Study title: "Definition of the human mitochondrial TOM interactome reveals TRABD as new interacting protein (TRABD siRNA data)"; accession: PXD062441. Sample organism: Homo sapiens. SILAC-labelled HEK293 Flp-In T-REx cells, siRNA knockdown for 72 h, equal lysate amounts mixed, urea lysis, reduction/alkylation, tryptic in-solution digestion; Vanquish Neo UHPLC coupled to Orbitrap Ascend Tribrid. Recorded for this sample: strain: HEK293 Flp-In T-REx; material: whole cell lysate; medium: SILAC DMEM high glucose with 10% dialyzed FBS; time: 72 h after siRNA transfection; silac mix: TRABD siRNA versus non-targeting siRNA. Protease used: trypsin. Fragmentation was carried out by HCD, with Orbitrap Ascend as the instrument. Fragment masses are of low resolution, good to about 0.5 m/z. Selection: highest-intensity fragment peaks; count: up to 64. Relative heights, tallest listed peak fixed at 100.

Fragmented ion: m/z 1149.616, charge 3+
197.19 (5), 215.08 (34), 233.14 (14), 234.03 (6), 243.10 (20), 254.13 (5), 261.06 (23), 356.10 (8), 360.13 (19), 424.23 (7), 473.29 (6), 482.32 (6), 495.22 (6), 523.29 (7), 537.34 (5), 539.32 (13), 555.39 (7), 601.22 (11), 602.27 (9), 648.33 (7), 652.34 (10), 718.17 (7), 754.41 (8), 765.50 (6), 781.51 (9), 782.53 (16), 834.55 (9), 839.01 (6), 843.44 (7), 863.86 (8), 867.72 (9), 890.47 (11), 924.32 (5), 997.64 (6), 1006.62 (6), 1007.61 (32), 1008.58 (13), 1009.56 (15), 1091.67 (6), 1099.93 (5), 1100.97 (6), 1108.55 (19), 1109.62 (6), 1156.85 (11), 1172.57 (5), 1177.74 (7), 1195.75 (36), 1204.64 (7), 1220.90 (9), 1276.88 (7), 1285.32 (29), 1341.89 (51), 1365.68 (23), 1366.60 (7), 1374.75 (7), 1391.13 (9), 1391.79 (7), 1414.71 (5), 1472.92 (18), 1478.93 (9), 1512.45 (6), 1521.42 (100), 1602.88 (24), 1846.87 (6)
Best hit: EIYPYVIQELR[Label:13C(6)15N(4)]PTLNELGISTPEELGLDK[Label:13C(6)15N(2)]V
Confidence: secure, 99%
Runners-up: none found
Modifications: a heavy SILAC label on R11 and a heavy SILAC label on K29; Molecular formula: C144[13C]12H250N30[15N]6O50; Theoretical neutral mass: 3445.8351 Da; Cleavages seen: 20 of 29; Neutral mass: 3445.826 Da; Order not fixed by the main ion series: E1-I2, P12-E16, G18-I19, P22-E23, L27-D28, K29-V30
Assigned peaks: 215.08 -> a2, 243.10 -> b2, 254.13 -> y2, 482.32 -> y4, 539.32 -> y5, 648.33 -> b5-18, 652.34 -> y6, 765.50 -> b6, 781.51 -> y7, 1006.62 -> b8, 1007.61 -> y9, 1008.58 -> y9 M+1, 1099.93 -> y20(2+), 1108.55 -> y10, 1109.62 -> y10 M+1, 1156.85 -> y21(2+), 1195.75 -> y11, 1220.90 -> b21(2+) or y22(2+), 1285.32 -> y23(2+), 1341.89 -> y24(2+), 1365.68 -> y13, 1366.60 -> y13 M+1, 1391.13 -> y25(2+), 1414.71 -> b11, 1472.92 -> y26(2+), 1478.93 -> y14, 1512.45 -> y27-18(2+), 1521.42 -> y27(2+), 1602.88 -> y28(2+)